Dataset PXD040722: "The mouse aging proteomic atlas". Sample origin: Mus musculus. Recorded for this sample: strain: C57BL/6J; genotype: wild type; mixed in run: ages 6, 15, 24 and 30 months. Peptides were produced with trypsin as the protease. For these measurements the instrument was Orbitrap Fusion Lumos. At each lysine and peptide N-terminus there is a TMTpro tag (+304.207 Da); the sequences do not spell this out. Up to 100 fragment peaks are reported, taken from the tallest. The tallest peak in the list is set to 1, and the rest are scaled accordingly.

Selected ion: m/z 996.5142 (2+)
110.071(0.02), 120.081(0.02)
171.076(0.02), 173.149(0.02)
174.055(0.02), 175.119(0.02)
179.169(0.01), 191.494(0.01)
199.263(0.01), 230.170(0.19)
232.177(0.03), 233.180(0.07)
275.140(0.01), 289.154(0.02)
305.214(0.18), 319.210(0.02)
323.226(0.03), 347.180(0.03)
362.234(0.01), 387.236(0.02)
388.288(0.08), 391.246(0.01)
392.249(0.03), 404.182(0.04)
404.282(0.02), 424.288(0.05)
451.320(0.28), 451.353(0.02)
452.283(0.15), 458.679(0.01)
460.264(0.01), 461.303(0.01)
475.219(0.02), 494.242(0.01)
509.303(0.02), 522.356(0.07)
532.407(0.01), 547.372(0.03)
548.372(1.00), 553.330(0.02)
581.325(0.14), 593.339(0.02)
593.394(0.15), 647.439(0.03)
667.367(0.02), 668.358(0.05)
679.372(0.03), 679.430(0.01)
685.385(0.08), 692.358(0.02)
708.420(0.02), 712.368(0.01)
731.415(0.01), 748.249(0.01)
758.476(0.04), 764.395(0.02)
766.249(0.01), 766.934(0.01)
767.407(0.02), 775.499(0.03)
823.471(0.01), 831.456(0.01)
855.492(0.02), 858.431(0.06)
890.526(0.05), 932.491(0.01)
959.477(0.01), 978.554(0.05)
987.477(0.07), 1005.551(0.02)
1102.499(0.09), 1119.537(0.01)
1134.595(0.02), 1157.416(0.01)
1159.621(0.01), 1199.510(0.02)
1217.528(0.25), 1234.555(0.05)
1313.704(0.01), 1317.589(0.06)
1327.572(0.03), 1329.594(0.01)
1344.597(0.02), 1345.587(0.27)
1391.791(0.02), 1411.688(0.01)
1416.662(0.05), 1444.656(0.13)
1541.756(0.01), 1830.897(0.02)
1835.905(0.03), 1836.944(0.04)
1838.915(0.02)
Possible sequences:
* FESW[Trp->Kynurenin]EDDQVPK (fairly high, 90%)
Mods: oxidation to kynurenine on W4 | Molecular formula: C77[13C]14H136N16[15N]4O29 | Calculated mass: 1991.0133 Da | Precursor error: +0.3 ppm | Explained intensity: 63% | Backbone bonds with an ion: 10 of 10 | Source protein: Lipopolysaccharide-responsive and beige-like anchor protein (Lrba, Q9ESE1) | Protein's organism: Mus musculus | Order not shown by the fragments: none
Interpreted peaks: {"548.372": "y2", "451.320": "y1", "1345.587": "b8", "1217.528": "b7", "305.214": "whole tag", "452.283": "b1", "581.325": "b2", "1444.656": "b9", "1102.499": "b6", "987.477": "b5", "1317.589": "a8", "858.431": "b4", "668.358": "b3", "424.288": "a1", "890.526": "y5", "1416.662": "a9", "758.476": "y4-NH3", "647.439": "y3", "775.499": "y4", "1327.572": "b8-H2O", "1199.510": "b7-H2O", "1134.595": "y7", "553.330": "a2", "1005.551": "y6", "120.081": "F immonium", "959.477": "a5"}